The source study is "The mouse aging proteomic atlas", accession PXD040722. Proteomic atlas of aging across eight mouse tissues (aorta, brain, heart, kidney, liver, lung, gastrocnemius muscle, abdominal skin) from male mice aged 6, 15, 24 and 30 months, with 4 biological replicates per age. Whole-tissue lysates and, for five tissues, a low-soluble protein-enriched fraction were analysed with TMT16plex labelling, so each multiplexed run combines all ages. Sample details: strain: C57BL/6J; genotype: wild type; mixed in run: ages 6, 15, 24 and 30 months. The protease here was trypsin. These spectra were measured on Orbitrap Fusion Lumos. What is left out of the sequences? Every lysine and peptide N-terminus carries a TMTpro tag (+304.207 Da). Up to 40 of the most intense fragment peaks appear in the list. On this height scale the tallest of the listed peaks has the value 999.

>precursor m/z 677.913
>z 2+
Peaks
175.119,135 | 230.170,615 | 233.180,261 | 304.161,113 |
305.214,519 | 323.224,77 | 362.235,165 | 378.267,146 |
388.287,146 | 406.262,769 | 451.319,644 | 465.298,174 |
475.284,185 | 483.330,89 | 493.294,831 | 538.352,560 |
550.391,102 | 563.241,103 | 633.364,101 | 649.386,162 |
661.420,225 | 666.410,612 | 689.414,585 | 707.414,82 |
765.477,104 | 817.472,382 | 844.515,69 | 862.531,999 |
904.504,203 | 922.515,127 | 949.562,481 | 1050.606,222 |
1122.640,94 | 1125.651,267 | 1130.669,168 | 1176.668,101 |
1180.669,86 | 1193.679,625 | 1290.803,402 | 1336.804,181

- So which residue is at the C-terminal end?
  K = lysine.

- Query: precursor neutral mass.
  The neutral mass is 1353.811 Da, from (m/z − 1.00728) × 2.

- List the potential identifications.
  TSPVQSK
ID confidence: confident, 99%
Other possibilities: -

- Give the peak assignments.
  451.319 is y1; 538.352 is y2; 666.410 is y3; 765.477 is y4; 862.531 is y5; 949.562 is y6; 475.284 is y6(2+); 406.262 is b1; 493.294 is b2; 689.414 is b4; 817.472 is b5; 904.504 is b6; 649.386 is y3-NH3; 844.515 is y5-H2O; 378.267 is a1; 465.298 is a2; 661.420 is a4; 305.214 is cleaved tag

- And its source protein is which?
  Growth arrest-specific protein 2 (Gas2, P11862), residues 282 to 288.